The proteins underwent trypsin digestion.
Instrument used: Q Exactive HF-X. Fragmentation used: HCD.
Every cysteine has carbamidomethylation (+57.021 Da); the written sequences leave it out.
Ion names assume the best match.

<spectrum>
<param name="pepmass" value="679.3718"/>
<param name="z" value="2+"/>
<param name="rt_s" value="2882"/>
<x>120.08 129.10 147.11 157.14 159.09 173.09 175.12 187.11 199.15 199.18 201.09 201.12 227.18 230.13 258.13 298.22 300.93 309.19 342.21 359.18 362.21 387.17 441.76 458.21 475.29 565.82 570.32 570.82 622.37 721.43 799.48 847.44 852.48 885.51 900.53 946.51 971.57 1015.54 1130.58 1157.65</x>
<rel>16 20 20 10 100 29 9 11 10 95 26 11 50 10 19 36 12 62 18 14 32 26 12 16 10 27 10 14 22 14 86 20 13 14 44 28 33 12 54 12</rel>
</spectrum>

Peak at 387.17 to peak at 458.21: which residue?
The residue mass of alanine (A) is 71.04, which matches the gap of 71.04.

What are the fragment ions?
129.10: y1-H2O+ | 147.11: y1+ | 159.09: W immonium | 173.09: a2+ | 199.18: int. LI-CO | 201.09: b2+ | 201.12: int. IS | 227.18: int. LI | 230.13: int. WA-CO | 258.13: int. WA | 359.18: a3+ | 362.21: y3+ | 387.17: b3+ | 441.76: y8-H2O++ | 458.21: b4+ | 475.29: y4+ | 570.32: y10-H2O++ | 570.82: y10-NH3++ | 799.48: y7+ | 900.53: y8+ | 971.57: y9+ | 1157.65: y10+

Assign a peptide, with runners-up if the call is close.
AEWATPNLISQK
ID confidence: 0.99
Alternatives: none found

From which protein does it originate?
D-alanyl carrier protein (dltC, A0AAW8RFU2, Carnobacterium divergens), residues 62 to 73.

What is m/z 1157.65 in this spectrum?
m/z 1157.65: y10+, the last 10 residues (WATPNLISQK), charge 1+.

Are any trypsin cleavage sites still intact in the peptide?
None.